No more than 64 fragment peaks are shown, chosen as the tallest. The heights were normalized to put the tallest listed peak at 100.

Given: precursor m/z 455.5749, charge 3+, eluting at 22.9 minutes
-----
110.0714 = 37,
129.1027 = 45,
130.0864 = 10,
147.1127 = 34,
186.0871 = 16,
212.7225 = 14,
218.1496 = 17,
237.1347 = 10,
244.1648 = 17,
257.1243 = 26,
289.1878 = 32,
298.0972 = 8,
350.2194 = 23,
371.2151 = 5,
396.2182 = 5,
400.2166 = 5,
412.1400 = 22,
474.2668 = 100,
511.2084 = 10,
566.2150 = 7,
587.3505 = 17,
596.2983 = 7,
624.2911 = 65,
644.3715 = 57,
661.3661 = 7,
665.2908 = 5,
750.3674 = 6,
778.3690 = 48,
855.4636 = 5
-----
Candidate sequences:
* IVHC[Carbamidomethyl]GGPGLGQAAK (prob. 99%)
Molecular formula: C58H97N19O17S
Mass error: -0.1 ppm
Share of listed intensity explained: 90%
Cleavages seen: 9 of 13
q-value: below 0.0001
Explained peaks: 147.1127 y1 | 218.1496 y2 | 289.1878 y3 | 474.2668 y5 | 587.3505 y6 | 644.3715 y7 | 371.2151 y8(2+) | 855.4636 y10 | 350.2194 b3 | 624.2911 b6 | 778.3690 b8 | 129.1027 y1-H2O | 130.0864 y1-NH3 | 400.2166 y4-NH3 | 596.2983 a6 | 750.3674 a8 | 186.0871 internal GQ | 237.1347 internal VH | 257.1243 internal GQA | 298.0972 internal HC[Carbamidomethyl] | 412.1400 internal HC[Carbamidomethyl]GG | 110.0714 Imm-H

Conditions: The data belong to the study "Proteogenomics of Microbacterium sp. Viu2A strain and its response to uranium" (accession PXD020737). Sample organism: Microbacterium sp. Sample conditions: strain: Viu2A. Peptides were produced with trypsin as the protease. Run on Q Exactive HF.